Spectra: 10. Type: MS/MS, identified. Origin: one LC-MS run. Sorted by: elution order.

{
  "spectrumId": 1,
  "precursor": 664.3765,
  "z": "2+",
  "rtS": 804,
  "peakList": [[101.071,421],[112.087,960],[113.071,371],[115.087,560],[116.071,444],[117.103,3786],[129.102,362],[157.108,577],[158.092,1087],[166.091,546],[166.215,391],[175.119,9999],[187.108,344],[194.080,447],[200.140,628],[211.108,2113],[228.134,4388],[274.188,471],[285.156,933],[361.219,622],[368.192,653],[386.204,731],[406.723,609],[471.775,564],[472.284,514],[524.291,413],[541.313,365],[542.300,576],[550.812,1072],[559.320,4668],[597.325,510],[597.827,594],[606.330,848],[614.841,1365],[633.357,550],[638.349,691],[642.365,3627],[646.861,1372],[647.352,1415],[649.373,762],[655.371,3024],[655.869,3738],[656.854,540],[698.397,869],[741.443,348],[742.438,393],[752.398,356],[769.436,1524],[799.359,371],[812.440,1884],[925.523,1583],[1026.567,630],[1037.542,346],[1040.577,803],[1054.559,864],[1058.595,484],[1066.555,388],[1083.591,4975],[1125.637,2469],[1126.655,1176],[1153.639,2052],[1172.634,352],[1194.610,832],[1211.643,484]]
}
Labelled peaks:
| m/z | ion |
|---|---|
| 101.071 | Q immonium |
| 112.087 | R-NH3 immonium |
| 157.108 | y1-H2O+ |
| 158.092 | y1-NH3+ |
| 175.119 | y1+ |
| 187.108 | int. SV |
| 200.140 | a2+ |
| 211.108 | b2-NH3+ |
| 228.134 | b2+ |
| 274.188 | y2+ |
| 285.156 | b3+ |
| 361.219 | y3+ |
| 368.192 | b4-H2O+ |
| 386.204 | b4+ |
| 406.723 | y7-NH3++ |
| 471.775 | y8++ |
| 541.313 | y5-H2O+ |
| 550.812 | y10++ |
| 559.320 | y5+ |
| 606.330 | y11-NH3++ |
| 614.841 | y11++ |
| 655.371 | precursor-H2O++ |
| 655.869 | precursor-NH3++ |
| 698.397 | y6-NH3+ |
| 752.398 | b7-NH3+ |
| 769.436 | b7+ |
| 812.440 | y7-NH3+ |
| 925.523 | y8-NH3+ |
| 1026.567 | y9-NH3+ |
| 1037.542 | b10-NH3+ |
| 1054.559 | b10+ |
| 1083.591 | y10-NH3+ |
| 1125.637 | a11+ |
| 1153.639 | b11+ |
| 1211.643 | y11-NH3+ |
ID: VQGTLNRPTSVR
P(correct): 99%
Bonds covered: 8 of 11

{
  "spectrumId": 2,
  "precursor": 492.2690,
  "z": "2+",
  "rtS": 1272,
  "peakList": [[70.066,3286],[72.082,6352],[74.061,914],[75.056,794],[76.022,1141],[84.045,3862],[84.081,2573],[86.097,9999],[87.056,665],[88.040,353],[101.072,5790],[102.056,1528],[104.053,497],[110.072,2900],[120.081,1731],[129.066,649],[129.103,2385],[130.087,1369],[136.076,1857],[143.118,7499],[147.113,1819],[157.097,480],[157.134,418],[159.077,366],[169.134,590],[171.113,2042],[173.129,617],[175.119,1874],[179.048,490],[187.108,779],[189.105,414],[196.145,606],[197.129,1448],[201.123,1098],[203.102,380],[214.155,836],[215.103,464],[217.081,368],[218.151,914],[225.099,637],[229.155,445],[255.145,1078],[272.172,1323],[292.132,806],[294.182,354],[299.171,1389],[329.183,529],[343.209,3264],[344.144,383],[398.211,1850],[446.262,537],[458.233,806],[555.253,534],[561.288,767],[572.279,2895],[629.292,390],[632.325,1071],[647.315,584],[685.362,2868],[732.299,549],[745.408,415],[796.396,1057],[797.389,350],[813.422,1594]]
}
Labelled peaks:
| m/z | ion |
|---|---|
| 70.066 | P immonium |
| 84.045 | Q-NH3 immonium |
| 86.097 | L/I immonium |
| 87.056 | N immonium |
| 88.040 | D immonium |
| 101.072 | Q immonium |
| 143.118 | a2+ |
| 171.113 | b2+ |
| 175.119 | y1+ |
| 255.145 | y2-NH3+ |
| 272.172 | y2+ |
| 299.171 | b3+ |
| 343.209 | y3+ |
| 398.211 | y7-H2O++ |
| 458.233 | y4+ |
| 555.253 | y5-NH3+ |
| 572.279 | y5+ |
| 685.362 | y6+ |
| 796.396 | y7-NH3+ |
| 813.422 | y7+ |
ID: GIQINDAPR
P(correct): 99%
Bonds covered: 7 of 8

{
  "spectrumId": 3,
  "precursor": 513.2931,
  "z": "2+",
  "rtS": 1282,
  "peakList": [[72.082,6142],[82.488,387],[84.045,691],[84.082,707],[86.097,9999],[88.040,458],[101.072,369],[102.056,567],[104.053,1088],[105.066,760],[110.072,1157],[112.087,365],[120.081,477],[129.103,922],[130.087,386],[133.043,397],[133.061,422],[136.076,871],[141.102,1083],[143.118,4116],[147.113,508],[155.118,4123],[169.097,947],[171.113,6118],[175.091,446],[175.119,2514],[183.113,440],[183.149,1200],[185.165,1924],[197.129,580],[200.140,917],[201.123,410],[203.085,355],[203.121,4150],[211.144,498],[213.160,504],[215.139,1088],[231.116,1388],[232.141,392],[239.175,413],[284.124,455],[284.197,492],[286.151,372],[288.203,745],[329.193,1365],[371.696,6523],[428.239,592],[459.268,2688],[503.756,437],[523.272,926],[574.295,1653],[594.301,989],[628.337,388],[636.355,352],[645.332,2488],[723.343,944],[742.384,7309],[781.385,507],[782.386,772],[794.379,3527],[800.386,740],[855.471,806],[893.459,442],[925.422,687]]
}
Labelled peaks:
| m/z | ion |
|---|---|
| 72.082 | V immonium |
| 84.045 | Q-NH3 immonium |
| 86.097 | L/I immonium |
| 88.040 | D immonium |
| 101.072 | Q immonium |
| 112.087 | R-NH3 immonium |
| 141.102 | int. PA-CO |
| 143.118 | a2+ |
| 169.097 | int. PA |
| 171.113 | b2+ |
| 175.119 | y1+ |
| 183.149 | int. LP-CO |
| 185.165 | int. VL-CO |
| 211.144 | int. LP |
| 213.160 | int. VL |
| 284.124 | int. PAD |
| 284.197 | b3+ |
| 286.151 | y2-NH3+ |
| 371.696 | y7++ |
| 428.239 | y8++ |
| 459.268 | y4+ |
| 574.295 | y5+ |
| 645.332 | y6+ |
| 742.384 | y7+ |
| 855.471 | y8+ |
ID: AVLPADGVQR
P(correct): 99%
Bonds covered: 6 of 9

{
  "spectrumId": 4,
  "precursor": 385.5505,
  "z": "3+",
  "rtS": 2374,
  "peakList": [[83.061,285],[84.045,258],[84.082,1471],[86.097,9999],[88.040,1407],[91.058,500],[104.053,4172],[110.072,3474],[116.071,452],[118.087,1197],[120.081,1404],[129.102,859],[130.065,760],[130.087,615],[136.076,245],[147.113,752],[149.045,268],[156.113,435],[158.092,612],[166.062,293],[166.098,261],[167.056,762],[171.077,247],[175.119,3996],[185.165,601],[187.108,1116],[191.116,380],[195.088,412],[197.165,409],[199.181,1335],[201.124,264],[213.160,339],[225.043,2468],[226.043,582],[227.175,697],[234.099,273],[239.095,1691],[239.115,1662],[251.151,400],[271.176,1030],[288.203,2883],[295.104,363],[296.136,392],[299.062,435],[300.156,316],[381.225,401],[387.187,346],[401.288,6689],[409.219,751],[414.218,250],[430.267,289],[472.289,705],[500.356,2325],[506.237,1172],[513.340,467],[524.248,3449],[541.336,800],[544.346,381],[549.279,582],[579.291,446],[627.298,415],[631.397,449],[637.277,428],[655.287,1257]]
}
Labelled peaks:
| m/z | ion |
|---|---|
| 86.097 | L/I immonium |
| 88.040 | D immonium |
| 104.053 | M immonium |
| 110.072 | H immonium |
| 158.092 | y1-NH3+ |
| 175.119 | y1+ |
| 185.165 | int. VI-CO |
| 199.181 | int. II-CO |
| 213.160 | int. VI |
| 227.175 | int. II |
| 239.115 | b2+ |
| 271.176 | y2-NH3+ |
| 288.203 | y2+ |
| 296.136 | b3+ |
| 381.225 | a4+ |
| 387.187 | int. TGID |
| 401.288 | y3+ |
| 409.219 | b4+ |
| 500.356 | y4+ |
| 506.237 | b5-H2O+ |
| 524.248 | b5+ |
| 631.397 | y5+ |
| 637.277 | b6-H2O+ |
| 655.287 | b6+ |
ID: HTGIDMVIIR
P(correct): 99%
Bonds covered: 8 of 9

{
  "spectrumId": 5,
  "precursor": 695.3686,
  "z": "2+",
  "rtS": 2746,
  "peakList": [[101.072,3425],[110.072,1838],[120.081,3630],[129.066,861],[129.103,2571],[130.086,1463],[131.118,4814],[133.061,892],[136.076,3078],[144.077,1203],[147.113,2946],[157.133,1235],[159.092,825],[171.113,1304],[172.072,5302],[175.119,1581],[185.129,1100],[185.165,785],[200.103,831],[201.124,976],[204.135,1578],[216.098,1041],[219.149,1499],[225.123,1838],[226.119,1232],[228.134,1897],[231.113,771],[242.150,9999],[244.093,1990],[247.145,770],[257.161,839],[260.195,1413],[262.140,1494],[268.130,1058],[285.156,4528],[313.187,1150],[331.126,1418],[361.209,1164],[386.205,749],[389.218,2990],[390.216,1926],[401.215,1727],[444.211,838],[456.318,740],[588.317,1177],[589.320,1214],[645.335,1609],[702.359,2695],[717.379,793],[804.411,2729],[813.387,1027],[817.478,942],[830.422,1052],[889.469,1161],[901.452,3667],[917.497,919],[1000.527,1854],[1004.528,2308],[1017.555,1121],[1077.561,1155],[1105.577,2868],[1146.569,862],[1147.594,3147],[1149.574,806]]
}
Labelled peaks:
| m/z | ion |
|---|---|
| 101.072 | Q immonium |
| 129.103 | y1-H2O+ |
| 130.086 | y1-NH3+ |
| 144.077 | a2+ |
| 147.113 | y1+ |
| 172.072 | b2+ |
| 257.161 | a3+ |
| 262.140 | y2+ |
| 268.130 | b3-NH3+ |
| 285.156 | b3+ |
| 331.126 | int. SQD |
| 361.209 | y3+ |
| 386.205 | b4+ |
| 444.211 | int. ISQD |
| 589.320 | y5+ |
| 717.379 | y6+ |
| 804.411 | y7+ |
| 917.497 | y8+ |
| 1004.528 | y9+ |
| 1105.577 | y10+ |
ID: NGLTSISQDIVDK
P(correct): 99%
Bonds covered: 10 of 12

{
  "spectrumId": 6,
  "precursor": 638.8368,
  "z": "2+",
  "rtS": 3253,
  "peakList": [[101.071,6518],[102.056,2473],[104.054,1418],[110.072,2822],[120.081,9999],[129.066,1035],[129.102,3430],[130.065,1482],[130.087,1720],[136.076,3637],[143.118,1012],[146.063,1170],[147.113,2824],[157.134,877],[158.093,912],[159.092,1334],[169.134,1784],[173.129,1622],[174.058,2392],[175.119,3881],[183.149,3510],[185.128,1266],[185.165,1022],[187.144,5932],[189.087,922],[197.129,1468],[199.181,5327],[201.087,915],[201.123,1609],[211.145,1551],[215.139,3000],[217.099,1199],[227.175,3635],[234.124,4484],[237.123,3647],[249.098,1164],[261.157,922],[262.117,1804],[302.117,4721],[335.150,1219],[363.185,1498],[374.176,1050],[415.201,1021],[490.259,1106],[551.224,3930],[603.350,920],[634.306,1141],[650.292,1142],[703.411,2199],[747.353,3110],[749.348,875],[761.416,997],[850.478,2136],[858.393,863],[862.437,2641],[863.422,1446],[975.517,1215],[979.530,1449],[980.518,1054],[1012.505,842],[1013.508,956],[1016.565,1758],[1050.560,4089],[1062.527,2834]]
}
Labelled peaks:
| m/z | ion |
|---|---|
| 101.071 | Q immonium |
| 104.054 | M immonium |
| 129.102 | y1-H2O+ |
| 130.087 | y1-NH3+ |
| 146.063 | a1+ |
| 147.113 | y1+ |
| 174.058 | b1+ |
| 261.157 | y2+ |
| 302.117 | b2+ |
| 415.201 | b3+ |
| 490.259 | y4+ |
| 603.350 | y5+ |
| 761.416 | y7+ |
ID: [Acetyl]-MQITSALTQNK
P(correct): 90%
Bonds covered: 8 of 10

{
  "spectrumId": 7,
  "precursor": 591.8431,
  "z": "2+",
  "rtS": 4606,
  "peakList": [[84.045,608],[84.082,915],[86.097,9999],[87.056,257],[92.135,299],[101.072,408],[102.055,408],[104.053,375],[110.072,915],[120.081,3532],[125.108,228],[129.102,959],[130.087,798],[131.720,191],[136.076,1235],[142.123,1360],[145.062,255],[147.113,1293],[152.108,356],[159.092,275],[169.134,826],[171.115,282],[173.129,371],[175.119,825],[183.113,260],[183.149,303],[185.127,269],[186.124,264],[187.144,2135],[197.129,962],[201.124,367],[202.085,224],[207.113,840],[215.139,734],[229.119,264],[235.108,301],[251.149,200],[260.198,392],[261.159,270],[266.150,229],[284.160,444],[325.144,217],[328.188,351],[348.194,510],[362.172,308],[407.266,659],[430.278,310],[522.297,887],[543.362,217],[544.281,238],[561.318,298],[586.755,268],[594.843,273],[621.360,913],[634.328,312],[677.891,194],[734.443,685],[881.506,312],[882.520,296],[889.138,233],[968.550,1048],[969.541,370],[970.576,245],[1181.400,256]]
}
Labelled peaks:
| m/z | ion |
|---|---|
| 84.082 | K-NH3 immonium |
| 86.097 | L/I immonium |
| 120.081 | F immonium |
| 129.102 | y1-H2O+ |
| 130.087 | y1-NH3+ |
| 147.113 | y1+ |
| 187.144 | a2+ |
| 197.129 | b2-H2O+ |
| 207.113 | int. SF-CO |
| 215.139 | b2+ |
| 235.108 | int. SF |
| 260.198 | y2+ |
| 261.159 | int. FL |
| 284.160 | b3-H2O+ |
| 328.188 | int. LVD |
| 348.194 | int. SFL |
| 362.172 | int. VDF |
| 407.266 | y3+ |
| 522.297 | y4+ |
| 621.360 | y5+ |
| 734.443 | y6+ |
| 881.506 | y7+ |
| 968.550 | y8+ |
ID: LTSFLVDFLK
P(correct): 99%
Bonds covered: 8 of 9

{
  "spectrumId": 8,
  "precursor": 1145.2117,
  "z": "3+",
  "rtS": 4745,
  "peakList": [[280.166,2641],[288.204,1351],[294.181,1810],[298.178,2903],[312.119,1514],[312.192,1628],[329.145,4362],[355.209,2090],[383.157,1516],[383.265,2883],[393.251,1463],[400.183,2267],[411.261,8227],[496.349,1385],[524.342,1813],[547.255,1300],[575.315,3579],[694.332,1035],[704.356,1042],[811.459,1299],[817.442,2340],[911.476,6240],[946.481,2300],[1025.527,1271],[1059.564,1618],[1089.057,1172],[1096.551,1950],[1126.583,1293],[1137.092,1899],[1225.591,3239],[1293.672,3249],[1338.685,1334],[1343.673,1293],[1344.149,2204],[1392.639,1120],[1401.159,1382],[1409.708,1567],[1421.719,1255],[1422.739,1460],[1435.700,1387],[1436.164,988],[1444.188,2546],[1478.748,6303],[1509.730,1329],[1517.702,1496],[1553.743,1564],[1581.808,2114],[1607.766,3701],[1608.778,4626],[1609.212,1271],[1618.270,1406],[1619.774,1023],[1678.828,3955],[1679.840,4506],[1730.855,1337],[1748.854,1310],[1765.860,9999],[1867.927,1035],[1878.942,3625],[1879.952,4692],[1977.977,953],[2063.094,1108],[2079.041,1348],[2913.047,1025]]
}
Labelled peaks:
| m/z | ion |
|---|---|
| 312.119 | b3-NH3+ |
| 329.145 | b3+ |
| 355.209 | y3+ |
| 383.157 | b4-NH3+ |
| 400.183 | b4+ |
| 547.255 | b5+ |
| 911.476 | y9+ |
| 1025.527 | y10+ |
| 1096.551 | y11+ |
| 1126.583 | y22++ |
| 1225.591 | y12+ |
| 1338.685 | y13+ |
| 1343.673 | y26++ |
| 1409.708 | y14+ |
| 1435.700 | y28-NH3++ |
| 1444.188 | y28++ |
| 1517.702 | y29++ |
| 1581.808 | y16+ |
| 1608.778 | y31-H2O++ |
ID: AQEAFSNGDFDTALTHFTAAIEANPGSAMLHAK
P(correct): 90%
Bonds covered: 13 of 32
Probably mixed in: IPTVISAEGQFSLELEGTELR (2+), giving y2+ 288.204, b3+ 312.192, b4+ 411.261, b5+ 524.342, y5+ 575.315, y6+ 704.356, b8+ 811.459, y7+ 817.442, y8+ 946.481, y9+ 1059.564, y11+ 1293.672, y12+ 1421.719, y13+ 1478.748, y15+ 1678.828, y16+ 1765.860, y17+ 1878.942

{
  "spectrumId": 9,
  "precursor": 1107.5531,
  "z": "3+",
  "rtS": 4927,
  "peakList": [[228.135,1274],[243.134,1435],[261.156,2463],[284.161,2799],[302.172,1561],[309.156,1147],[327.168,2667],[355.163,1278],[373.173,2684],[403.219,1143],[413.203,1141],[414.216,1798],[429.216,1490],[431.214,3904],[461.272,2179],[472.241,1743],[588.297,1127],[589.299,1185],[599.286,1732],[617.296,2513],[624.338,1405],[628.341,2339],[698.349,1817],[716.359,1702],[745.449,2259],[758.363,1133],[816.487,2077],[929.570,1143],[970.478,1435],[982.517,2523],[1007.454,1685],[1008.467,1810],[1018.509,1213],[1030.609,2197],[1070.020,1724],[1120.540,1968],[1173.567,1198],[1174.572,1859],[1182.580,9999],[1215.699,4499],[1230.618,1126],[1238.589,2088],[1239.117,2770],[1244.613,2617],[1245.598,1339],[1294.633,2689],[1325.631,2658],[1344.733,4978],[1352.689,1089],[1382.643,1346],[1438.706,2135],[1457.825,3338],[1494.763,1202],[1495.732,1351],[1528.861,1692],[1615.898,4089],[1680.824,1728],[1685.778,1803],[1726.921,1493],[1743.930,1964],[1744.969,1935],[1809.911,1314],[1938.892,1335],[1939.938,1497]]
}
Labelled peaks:
| m/z | ion |
|---|---|
| 228.135 | int. VQ |
| 243.134 | int. LE |
| 261.156 | y2+ |
| 284.161 | b3-H2O+ |
| 302.172 | b3+ |
| 309.156 | int. PQT-H2O |
| 327.168 | int. PQT |
| 403.219 | a4+ |
| 413.203 | b4-H2O+ |
| 414.216 | int. WVQ |
| 429.216 | int. LEW |
| 431.214 | b4+ |
| 461.272 | y4+ |
| 589.299 | a5+ |
| 599.286 | b5-H2O+ |
| 617.296 | b5+ |
| 624.338 | y5+ |
| 698.349 | b6-H2O+ |
| 716.359 | b6+ |
| 982.517 | y9+ |
| 1070.020 | y19++ |
| 1173.567 | y21-H2O++ |
| 1182.580 | y21++ |
| 1230.618 | y22-NH3++ |
| 1239.117 | y22++ |
| 1244.613 | y11+ |
| 1294.633 | y23-NH3++ |
| 1352.689 | y24++ |
| 1494.763 | y13+ |
| 1680.824 | y15+ |
| 1938.892 | y17+ |
ID: STLEWVQLPQTVEEGEHIFDGSTLYTVNK
P(correct): 99%
Bonds covered: 15 of 28
Probably mixed in: VDSAVQSALEGQTLASLLEGVK (2+), giving b4+ 373.173, b5+ 472.241, y7+ 745.449, y8+ 816.487, y9+ 929.570, y12+ 1215.699, y13+ 1344.733, y14+ 1457.825, y15+ 1528.861, y16+ 1615.898

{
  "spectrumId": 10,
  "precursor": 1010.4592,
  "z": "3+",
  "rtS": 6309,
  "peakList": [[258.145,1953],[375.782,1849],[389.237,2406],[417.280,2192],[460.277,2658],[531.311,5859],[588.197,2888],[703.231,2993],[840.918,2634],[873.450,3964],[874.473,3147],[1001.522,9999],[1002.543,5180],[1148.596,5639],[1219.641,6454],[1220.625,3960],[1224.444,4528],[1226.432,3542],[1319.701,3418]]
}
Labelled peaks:
| m/z | ion |
|---|---|
| 258.145 | y2-H2O+ |
| 389.237 | y3+ |
| 460.277 | y4+ |
| 531.311 | y5+ |
| 703.231 | int. PC[Carbamidomethyl]NSED |
| 1001.522 | y10+ |
| 1148.596 | y11+ |
| 1219.641 | y12+ |
| 1224.444 | b11+ |
ID: TAPC[Carbamidomethyl]NSEDYADVDC[Carbamidomethyl]LVAFGADNIAAIEK
P(correct): 90%
Bonds covered: 7 of 27

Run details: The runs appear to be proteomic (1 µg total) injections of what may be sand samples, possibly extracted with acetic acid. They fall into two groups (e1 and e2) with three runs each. Proteins were subjected to digestion with trypsin. Fragmentation was done with HCD.